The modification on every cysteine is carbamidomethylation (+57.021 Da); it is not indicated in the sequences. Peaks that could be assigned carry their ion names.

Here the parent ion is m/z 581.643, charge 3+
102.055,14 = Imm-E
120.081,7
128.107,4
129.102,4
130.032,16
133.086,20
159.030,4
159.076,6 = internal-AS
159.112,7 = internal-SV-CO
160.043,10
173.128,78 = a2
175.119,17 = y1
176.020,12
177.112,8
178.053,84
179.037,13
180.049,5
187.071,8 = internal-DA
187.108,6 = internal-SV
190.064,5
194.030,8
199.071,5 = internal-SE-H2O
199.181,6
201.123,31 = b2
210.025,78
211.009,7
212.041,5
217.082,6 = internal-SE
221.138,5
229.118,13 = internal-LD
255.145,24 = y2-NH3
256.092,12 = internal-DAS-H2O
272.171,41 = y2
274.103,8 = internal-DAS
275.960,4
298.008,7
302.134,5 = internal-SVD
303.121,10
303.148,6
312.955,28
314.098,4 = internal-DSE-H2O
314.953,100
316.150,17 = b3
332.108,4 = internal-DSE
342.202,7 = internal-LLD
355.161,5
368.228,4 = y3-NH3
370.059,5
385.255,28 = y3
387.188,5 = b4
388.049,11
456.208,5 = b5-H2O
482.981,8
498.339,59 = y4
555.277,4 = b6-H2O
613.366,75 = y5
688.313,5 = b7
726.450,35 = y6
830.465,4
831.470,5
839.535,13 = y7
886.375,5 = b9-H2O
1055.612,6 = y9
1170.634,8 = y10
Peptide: SLDASVDSELLDILPR
Certainty: confident
Modifications: none
Elemental formula: C75H127N19O28
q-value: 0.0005

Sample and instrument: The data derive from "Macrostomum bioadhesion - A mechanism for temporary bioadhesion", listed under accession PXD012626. Source species: Macrostomum lignano. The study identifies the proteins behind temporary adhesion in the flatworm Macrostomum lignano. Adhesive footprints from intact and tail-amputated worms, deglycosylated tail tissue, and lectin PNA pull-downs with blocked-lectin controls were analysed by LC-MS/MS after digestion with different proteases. The sample: strain: DV1; material: adhesive footprints. Proteins were proteolysed with trypsin. Mass spectrometer Q Exactive, fragmentation HCD.